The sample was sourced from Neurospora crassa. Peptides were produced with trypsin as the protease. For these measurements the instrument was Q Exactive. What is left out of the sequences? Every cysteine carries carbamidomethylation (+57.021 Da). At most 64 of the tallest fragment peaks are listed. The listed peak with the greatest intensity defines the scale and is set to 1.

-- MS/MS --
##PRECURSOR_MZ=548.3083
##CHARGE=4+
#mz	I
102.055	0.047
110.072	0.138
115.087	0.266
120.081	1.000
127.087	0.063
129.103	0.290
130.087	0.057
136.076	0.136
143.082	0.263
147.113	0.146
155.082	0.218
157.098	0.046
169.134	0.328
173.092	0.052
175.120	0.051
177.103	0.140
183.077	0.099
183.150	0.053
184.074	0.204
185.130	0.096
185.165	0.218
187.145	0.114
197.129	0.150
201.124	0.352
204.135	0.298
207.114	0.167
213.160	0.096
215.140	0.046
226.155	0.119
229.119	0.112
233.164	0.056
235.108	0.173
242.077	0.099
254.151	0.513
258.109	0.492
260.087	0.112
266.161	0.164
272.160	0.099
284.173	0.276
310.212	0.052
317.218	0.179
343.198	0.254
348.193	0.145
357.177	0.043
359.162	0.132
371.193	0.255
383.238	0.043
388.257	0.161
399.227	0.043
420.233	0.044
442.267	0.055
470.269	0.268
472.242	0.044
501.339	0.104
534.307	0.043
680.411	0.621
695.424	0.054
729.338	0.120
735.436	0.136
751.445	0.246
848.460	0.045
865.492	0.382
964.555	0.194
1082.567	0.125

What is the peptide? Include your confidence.
1. AADIVGSDLIGTLVNAPLSVHK (0.99)

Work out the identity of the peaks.
680.411 y6, 254.151 int(IGT-H2O), 258.109 b3, 865.492 y8, 129.103 y1-H2O, 284.173 y2, 470.269 b5, 115.087 a2, 143.082 b2, 371.193 b4, 343.198 a4, 751.445 y7, 964.555 y9, 266.161 y2-H2O, 147.113 y1, 110.072 imm H, 729.338 b8, 260.087 int(GSD), 272.160 int(IGT), 242.077 int(GSD-H2O), 130.087 y1-NH3, 442.267 a5, 848.460 y8-NH3, 399.227 int(ADIV), 534.307 int(PLSVH), 383.238 y3

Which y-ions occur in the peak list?
y1, y2, y3, y6, y7, y8 and y9.

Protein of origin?
Leucine--tRNA ligase, cytoplasmic (leu-6, P10857), residues 389 to 410.

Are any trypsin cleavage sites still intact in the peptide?
It has none.